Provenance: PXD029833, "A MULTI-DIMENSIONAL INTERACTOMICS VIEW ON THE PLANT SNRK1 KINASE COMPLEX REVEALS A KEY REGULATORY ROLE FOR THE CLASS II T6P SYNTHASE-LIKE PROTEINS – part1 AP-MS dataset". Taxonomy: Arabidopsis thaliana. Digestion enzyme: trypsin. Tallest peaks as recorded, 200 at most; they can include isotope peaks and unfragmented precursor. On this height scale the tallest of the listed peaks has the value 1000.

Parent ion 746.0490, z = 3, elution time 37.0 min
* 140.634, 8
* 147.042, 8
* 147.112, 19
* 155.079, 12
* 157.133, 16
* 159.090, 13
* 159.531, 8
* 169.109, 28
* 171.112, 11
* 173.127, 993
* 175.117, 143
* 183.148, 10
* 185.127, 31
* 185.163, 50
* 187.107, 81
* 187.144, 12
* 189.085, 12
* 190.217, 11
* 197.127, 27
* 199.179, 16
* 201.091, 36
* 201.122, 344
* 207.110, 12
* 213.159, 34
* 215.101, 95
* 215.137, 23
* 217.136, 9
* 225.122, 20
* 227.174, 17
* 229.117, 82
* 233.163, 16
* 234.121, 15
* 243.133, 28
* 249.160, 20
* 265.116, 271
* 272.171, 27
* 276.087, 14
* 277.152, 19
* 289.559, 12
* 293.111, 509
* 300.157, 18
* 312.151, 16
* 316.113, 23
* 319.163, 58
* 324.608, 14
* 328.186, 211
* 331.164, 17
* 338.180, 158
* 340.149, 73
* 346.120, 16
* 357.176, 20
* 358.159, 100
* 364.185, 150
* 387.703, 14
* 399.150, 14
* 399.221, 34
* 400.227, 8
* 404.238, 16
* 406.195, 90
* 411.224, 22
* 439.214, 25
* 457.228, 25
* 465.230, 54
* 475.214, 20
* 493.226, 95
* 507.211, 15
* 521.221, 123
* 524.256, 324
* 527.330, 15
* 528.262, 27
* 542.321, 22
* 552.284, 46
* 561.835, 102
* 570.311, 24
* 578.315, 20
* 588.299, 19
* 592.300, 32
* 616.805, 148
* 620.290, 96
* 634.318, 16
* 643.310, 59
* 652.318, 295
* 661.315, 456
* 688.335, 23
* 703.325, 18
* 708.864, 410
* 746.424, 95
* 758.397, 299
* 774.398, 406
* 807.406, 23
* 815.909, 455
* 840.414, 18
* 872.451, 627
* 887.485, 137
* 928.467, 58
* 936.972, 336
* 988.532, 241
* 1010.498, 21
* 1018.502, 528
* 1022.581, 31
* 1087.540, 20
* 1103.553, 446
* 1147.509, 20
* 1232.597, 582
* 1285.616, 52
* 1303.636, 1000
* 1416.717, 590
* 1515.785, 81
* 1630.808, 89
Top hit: SLYELDVLAEDTILHWYR
Confidence in the match: very strong
Elemental formula: C104H154N24O31
Monoisotopic mass: 2235.1212 Da
Bonds covered: 16 of 17
Order not shown by the fragments: S1-L2
Marked peaks: 157.13 (internal LA-CO); 159.09 (immonium W); 173.13 (a2); 175.12 (y1); 185.13 (internal LA); 185.16 (internal VL-CO); 187.11 (internal DV-CO); 187.14 (internal TI-CO); 197.13 (internal TI-H2O); 199.18 (internal IL-CO); 201.12 (b2); 213.16 (internal VL); 215.10 (internal DV); 215.14 (internal TI); 225.12 (internal EL-H2O); 227.17 (internal IL); 229.12 (internal LD); 243.13 (internal EL); 249.16 (internal LY-CO); 265.12 (internal YE-CO); 277.15 (internal LY); 293.11 (internal YE); 316.11 (internal AED); 328.19 (internal LDV); 331.16 (y4²⁺); 338.18 (y2); 340.15 (internal ELD-H2O); 346.12 (internal EDT); 358.16 (internal ELD); 364.19 (b3); 387.70 (y5²⁺); 399.22 (internal DVLA); 400.23 (internal DVLA 13C); 406.20 (internal LYE); 457.23 (internal ELDV); 465.23 (a4); 475.21 (b4-H2O); 493.23 (b4); 521.22 (internal YELD); 524.26 (y3); 552.28 (y8²⁺); 588.30 (b5-H2O); 616.81 (y9²⁺); 643.31 (y10-H2O²⁺); 652.32 (y10²⁺); 661.32 (y4); 703.33 (b6-H2O); 708.86 (y11²⁺); 758.40 (y12²⁺); 774.40 (y5); 815.91 (y13²⁺); 872.45 (y14²⁺); 887.49 (y6); 928.47 (y15-NH3²⁺); 936.97 (y15²⁺); 988.53 (y7); 1018.50 (y16²⁺); 1103.55 (y8); 1232.60 (y9); 1285.62 (y10-H2O); 1303.64 (y10); 1416.72 (y11); 1515.79 (y12); 1630.81 (y13)